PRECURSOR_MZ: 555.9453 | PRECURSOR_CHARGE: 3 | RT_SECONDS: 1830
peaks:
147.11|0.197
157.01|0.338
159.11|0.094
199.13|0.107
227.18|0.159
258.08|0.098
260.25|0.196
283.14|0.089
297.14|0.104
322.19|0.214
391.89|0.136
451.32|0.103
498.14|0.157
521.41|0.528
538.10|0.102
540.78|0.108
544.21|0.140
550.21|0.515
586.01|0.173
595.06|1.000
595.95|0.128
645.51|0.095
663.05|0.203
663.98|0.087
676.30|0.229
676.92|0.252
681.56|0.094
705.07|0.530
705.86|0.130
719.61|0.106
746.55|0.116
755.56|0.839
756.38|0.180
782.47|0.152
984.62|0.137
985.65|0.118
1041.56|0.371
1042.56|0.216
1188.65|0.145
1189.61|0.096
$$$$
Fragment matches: 147.11 = y1, 157.01 = b2, 258.08 = b3, 260.25 = y2, 297.14 = b4-H2O, 391.89 = y7 2+, 451.32 = y12 3+, 521.41 = y10 2+, 550.21 = precursor-H2O 3+, 586.01 = y11-H2O 2+, 595.06 = y11 2+, 645.51 = b13-H2O 2+, 676.30 = y12 2+, 681.56 = y6, 705.07 = y13 2+, 746.55 = y14-H2O 2+, 755.56 = y14 2+, 782.47 = y7, 984.62 = y9, 1041.56 = y10, 1042.56 = y10 iso1, 1188.65 = y11, 1189.61 = y11 iso1
Sequence: GVTGYFGSDTHNAVLK
How sure: secure
Modified residues: none
Error: -1.1 ppm
Protein's organism: Ruminiclostridium cellulolyticum
Order taken from the database: G1-V2, S8-D9, H11-V14

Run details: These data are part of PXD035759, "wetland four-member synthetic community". Experimental condition: organism: Ruminiclostridium cellulolyticum + Desulfovibrio vulgaris + Methanospirillum hungatei + Methanosaeta concilii; strain: H10 + Hildenborough + JF-1 + GP6; material: cells (quad-culture cell pellet); medium: modified VM medium with 10 g/L cellulose. The enzyme used for digestion was trypsin. Spectra were acquired by HCD fragmentation; the instrument was LTQ Orbitrap Elite. Fragments were measured at unit resolution, so match them within 0.5 m/z.